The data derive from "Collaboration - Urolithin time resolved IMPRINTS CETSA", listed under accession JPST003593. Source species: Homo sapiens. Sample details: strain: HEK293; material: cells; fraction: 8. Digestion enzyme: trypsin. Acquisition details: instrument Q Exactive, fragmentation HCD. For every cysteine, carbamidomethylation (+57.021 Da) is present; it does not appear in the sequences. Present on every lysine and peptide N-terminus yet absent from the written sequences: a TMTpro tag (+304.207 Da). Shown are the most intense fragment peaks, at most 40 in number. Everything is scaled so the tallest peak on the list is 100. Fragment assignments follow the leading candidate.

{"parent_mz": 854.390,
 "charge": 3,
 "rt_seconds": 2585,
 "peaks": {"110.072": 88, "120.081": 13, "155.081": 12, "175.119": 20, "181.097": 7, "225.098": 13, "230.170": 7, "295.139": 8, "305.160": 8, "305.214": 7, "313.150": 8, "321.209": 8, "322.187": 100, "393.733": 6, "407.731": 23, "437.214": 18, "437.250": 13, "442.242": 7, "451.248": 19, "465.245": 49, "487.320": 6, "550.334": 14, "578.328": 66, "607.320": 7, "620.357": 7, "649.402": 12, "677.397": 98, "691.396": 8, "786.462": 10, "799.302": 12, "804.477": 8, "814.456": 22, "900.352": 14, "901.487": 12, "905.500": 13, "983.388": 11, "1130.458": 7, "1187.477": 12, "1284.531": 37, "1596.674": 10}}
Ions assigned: [(110.072, "immonium H"), (120.081, "immonium F"), (155.081, "int. PG"), (175.119, "y1"), (225.098, "int. HS"), (295.139, "int. PTN-H2O"), (305.160, "y2-NH3"), (305.214, "cleaved tag"), (313.150, "int. PTN"), (322.187, "y2"), (407.731, "b4++"), (437.214, "y3"), (437.250, "a1"), (442.242, "b5-H2O++"), (451.248, "b5++"), (465.245, "b1"), (550.334, "a2"), (578.328, "b2"), (607.320, "b8++"), (649.402, "a3"), (677.397, "b3"), (786.462, "a4"), (799.302, "y6"), (814.456, "b4"), (900.352, "y7"), (901.487, "b5"), (983.388, "y8-CH4SO"), (1130.458, "y9-CH4SO"), (1187.477, "y10-CH4SO"), (1284.531, "y11-CH4SO"), (1596.674, "y14-CH4SO")]
Suggested sequence: CIVHSPTNPGFM[Oxidation]TCSDDFR
How sure: almost certain, 98%
PTMs: oxidation on M12 | Chemical formula: C102[13C]7H166N28[15N]2O35S3 | Calculated monoisotopic mass: 2560.1470 Da | Bonds covered: 11 of 18 | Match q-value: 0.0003 | From protein: Cleavage stimulation factor subunit 1 (CSTF1, Q05048) | Species: Homo sapiens | Precursor neutral mass: 2560.148 Da | Order taken from the database: P6-N8, P9-M12, C14-D16